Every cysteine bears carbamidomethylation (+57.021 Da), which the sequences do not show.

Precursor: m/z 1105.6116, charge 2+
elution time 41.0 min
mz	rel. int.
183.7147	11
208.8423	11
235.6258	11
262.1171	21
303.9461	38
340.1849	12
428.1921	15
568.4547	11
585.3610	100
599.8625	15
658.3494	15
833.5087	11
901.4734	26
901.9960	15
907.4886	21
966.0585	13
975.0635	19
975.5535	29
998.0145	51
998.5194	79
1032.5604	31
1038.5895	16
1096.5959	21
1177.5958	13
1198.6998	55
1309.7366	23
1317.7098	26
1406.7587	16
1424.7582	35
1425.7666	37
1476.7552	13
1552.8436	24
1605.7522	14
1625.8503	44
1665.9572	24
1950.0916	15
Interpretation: FNPSVLKDSALSTHKPIEVK [probable, 90%]
Elemental formula: C100H164N26O30
Theoretical neutral mass: 2209.2107 Da
Cleavages seen: 8 of 19
Observed mass: 2209.209 Da
Order not shown by the fragments: F1-N2, P3-V5, S9-L11, S12-K15, P16-V19
Peaks accounted for: y(5) (585.3610) | b(15) (1625.8503) | y(13) 13C (1425.7666) | y(13) (1424.7582) | b(19)(2+) (1032.5604) | b(8) (901.4734) | y(15) (1665.9572) | y(14) (1552.8436) | y(12) (1309.7366) | prec-18(2+) (1096.5959) | b(2) (262.1171) | y(18)(2+) (975.0635) | y(13)-18 (1406.7587) | y(9) (1038.5895) | b(4)-18 (428.1921) | b(6) (658.3494) | y(18)-18(2+) (966.0585) | int. PIE (340.1849)

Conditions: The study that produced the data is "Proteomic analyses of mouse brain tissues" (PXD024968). Source organism: Mus musculus. Proteolysis: trypsin. Measured on Q Exactive HF (HCD).